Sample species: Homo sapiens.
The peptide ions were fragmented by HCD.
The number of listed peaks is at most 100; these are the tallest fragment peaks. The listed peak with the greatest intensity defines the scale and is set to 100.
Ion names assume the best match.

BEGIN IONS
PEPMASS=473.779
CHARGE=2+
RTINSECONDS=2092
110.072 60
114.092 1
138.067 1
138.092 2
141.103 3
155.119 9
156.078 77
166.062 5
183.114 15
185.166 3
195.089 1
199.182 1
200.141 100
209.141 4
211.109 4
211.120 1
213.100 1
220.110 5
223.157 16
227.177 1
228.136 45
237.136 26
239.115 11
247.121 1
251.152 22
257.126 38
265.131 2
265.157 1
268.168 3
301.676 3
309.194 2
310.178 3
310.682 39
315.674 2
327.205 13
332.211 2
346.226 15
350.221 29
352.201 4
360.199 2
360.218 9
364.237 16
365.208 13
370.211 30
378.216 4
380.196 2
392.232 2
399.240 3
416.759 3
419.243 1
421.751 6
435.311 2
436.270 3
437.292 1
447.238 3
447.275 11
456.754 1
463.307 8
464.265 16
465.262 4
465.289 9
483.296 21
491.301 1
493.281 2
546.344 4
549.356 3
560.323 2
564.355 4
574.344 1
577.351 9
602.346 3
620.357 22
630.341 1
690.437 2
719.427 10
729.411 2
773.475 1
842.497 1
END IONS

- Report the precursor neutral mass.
  Subtract 1.00728 from the m/z and multiply the result by 2: 945.543 Da.

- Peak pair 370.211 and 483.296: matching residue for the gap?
  Delta = 113.085; match: leucine or isoleucine (L/I) (residue mass 113.084).

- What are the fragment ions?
  110.07  immonium H
138.07  y1-H2O
156.08  y1
199.18  internal II-CO
200.14  a2
209.14  internal VH-CO
211.11  b2-NH3
223.16  internal HI-CO
227.18  internal II
228.14  b2
237.14  internal VH
239.12  y2-H2O
251.15  internal HI
257.13  y2
301.68  y5-H2O++
309.19  b3-H2O
310.18  b3-NH3
310.68  y5++
327.21  b3
350.22  internal LVH
352.20  y3-H2O
360.22  y6++
364.24  internal HII
370.21  y3
416.76  y7++
436.27  a4
447.24  b4-NH3
463.31  internal LVHI
464.27  b4
465.29  y4-H2O
483.30  y4
549.36  a5
560.32  b5-NH3
577.35  b5
602.35  y5-H2O
620.36  y5
690.44  b6
719.43  y6
773.48  b7-H2O

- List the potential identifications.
  NLVHIITH (prob. 99%)